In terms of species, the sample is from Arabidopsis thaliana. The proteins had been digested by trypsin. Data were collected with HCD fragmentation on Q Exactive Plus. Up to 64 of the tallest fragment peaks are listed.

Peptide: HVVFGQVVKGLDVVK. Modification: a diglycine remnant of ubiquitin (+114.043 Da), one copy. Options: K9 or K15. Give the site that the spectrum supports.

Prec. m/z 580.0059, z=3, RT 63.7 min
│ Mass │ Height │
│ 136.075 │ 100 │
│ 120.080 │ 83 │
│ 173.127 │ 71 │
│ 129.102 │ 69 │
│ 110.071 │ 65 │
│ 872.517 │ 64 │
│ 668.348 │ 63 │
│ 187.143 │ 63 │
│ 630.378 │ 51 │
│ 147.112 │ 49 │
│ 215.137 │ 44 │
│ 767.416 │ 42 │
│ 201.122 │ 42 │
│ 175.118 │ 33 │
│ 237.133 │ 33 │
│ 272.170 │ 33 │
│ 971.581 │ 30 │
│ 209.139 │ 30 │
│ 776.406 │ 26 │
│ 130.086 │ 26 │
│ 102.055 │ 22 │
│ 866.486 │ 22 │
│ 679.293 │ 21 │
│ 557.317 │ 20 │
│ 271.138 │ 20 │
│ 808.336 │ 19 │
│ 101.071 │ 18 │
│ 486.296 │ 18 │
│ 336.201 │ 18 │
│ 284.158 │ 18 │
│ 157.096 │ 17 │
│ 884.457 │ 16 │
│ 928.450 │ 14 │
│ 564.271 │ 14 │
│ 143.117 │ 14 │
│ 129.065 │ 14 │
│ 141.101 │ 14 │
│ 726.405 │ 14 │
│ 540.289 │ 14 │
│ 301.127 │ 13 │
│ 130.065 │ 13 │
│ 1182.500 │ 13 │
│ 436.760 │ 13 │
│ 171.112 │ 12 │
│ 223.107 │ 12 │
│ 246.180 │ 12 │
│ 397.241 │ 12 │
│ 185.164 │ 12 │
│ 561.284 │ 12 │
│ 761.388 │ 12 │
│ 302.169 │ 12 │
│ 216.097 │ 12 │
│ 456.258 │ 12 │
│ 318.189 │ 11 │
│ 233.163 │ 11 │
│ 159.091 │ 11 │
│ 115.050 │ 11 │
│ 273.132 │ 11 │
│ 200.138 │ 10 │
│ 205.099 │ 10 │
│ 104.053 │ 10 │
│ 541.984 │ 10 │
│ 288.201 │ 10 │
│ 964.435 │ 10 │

It is on K9, making the peptide HVVFGQVVK(+114.04)GLDVVK. On the basis of y1 at 147.112, y3++ at 173.127 and y6 at 630.378, the site that fits is K9, not K15.

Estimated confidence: confident, 99%
Explained peaks: y1 at 147.112, y2 at 246.180, y3++ at 173.127, y6 at 630.378, y7 at 872.517, y7++ at 436.760, y8 at 971.581, y8++ at 486.296, b2 at 237.133, b3 at 336.201, b5 at 540.289, b6 at 668.348, b7 at 767.416, b8 at 866.486, y1-H2O at 129.102, y1-NH3 at 130.086, b3-H2O at 318.189, a2 at 209.139, internal GL-CO at 143.117, internal GL at 171.112, imm Q at 101.071, imm H at 110.071, imm F at 120.080